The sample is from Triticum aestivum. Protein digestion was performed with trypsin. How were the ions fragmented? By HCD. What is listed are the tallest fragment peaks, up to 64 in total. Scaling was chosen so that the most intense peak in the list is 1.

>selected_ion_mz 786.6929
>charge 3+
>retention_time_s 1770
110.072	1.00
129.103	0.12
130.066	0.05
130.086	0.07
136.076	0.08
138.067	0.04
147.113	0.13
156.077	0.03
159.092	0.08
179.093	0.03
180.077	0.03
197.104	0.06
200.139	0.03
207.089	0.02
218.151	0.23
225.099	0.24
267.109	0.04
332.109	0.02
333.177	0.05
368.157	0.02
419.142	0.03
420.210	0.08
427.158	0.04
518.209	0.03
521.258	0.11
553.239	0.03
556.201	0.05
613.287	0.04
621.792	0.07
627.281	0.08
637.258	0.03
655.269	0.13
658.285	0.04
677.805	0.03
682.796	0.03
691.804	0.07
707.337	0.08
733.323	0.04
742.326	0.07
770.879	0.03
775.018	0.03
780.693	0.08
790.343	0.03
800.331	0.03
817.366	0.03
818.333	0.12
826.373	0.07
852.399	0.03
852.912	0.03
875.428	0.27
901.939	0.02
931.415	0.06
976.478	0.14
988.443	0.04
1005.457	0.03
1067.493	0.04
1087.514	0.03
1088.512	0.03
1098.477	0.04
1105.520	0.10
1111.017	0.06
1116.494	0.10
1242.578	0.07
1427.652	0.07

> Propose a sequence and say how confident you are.
HSSDEVYLGQHETPAWTSDAK (prob. 99%)

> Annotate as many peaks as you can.
147.113,y1
218.151,y2
333.177,y3
420.210,y4
521.258,y5
707.337,y6
875.428,y8
976.478,y9
1105.520,y10
1242.578,y11
621.792,y11(2+)
1427.652,y13
770.879,y14(2+)
852.399,y15(2+)
901.939,y16(2+)
1067.493,y19(2+)
1111.017,y20(2+)
225.099,b2
427.158,b4
556.201,b5
655.269,b6
818.333,b7
931.415,b8
988.443,b9
1116.494,b10
627.281,b11(2+)
691.804,b12(2+)
742.326,b13(2+)
826.373,b15(2+)
129.103,y1-18
130.086,y1-17
200.139,y2-18
1087.514,y10-18
207.089,b2-18
637.258,b6-18
682.796,b12-18(2+)
733.323,b13-18(2+)
817.366,b15-18(2+)
197.104,a2
790.343,a7
780.693,p-18(3+)
267.109,int(HE)
332.109,int(SDE)
368.157,int(HET)
419.142,int(SSDE)
658.285,int(PAWTSD)
110.072,imm H
136.076,imm Y
159.092,imm W
1088.512,y10-18 13C